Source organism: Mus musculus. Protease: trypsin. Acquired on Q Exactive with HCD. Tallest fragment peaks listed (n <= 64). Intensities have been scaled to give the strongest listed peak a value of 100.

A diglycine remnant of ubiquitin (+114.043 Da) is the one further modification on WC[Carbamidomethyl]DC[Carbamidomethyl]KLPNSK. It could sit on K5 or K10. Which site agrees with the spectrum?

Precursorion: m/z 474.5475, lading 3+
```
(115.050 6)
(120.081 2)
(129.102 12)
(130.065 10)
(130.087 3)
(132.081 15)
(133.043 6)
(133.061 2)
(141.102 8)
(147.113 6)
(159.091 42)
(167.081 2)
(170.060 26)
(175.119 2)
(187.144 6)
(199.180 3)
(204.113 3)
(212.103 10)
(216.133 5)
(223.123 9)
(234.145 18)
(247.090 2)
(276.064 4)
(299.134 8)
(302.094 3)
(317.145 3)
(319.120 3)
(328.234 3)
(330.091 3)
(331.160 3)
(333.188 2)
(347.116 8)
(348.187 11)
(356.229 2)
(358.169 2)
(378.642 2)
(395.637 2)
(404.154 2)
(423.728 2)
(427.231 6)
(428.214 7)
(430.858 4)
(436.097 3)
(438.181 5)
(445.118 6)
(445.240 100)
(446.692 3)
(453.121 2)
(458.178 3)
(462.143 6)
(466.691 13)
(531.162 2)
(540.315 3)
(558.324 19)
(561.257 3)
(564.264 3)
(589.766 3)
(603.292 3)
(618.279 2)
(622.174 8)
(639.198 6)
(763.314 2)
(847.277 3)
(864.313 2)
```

Supporting ion data: y2 at 234.145, y4 at 445.240 and y5 at 558.324. Fit: K5, not K10. The site is K5, and the peptide is written WC[Carbamidomethyl]DC[Carbamidomethyl]K[GG]LPNSK.

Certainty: 0.99
Peak annotations:
mz,ion
129.102,y1-18
130.087,y1-17
133.043,Imm-C(cam)
147.113,y1
159.091,Imm-W
212.103,internal PN
216.133,y2-18
223.123,y4(2+)
234.145,y2
276.064,internal C[Carbamidomethyl]D
299.134,internal PNS
319.120,a2
328.234,internal K[GG]L-28
331.160,y3-17
347.116,b2
348.187,y3
356.229,internal K[GG]L
427.231,y4-18
428.214,y4-17
436.097,internal C[Carbamidomethyl]DC[Carbamidomethyl]
445.240,y4
462.143,b3
540.315,y5-18
558.324,y5
618.279,y9(2+)
622.174,b4
847.277,b5-17
864.313,b5